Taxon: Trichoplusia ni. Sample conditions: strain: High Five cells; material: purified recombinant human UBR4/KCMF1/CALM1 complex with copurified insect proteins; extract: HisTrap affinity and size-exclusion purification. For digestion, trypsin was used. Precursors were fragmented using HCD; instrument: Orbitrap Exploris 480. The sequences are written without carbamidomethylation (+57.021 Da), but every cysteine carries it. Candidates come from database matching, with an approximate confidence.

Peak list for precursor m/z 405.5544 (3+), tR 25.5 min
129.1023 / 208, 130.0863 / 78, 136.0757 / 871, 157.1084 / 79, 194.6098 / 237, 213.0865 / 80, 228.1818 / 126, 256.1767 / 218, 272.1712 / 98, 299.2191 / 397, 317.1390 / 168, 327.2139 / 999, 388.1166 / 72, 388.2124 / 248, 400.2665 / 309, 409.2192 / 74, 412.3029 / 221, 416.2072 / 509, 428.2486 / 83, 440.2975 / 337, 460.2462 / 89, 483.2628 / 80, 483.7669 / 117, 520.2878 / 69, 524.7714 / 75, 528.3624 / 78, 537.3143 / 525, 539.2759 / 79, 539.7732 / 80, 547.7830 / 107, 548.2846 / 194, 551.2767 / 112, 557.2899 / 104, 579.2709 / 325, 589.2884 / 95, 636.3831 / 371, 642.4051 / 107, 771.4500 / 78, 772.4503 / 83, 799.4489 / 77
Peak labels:
mz,ion
129.1023,y1-H2O
130.0863,y1-NH3
136.0757,Imm-Y
317.1390,b2
388.2124,a3
416.2072,b3
520.2878,y4-NH3
537.3143,y4
551.2767,a4
579.2709,b4
636.3831,y5
799.4489,y6
Assignment: RCVYVYRAK
ID confidence: 99%
Molecular formula: C54H87N17O13S
Explained intensity: 43%
Cleavages seen: 4 of 8
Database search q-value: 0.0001
Observed mass: 1213.641 Da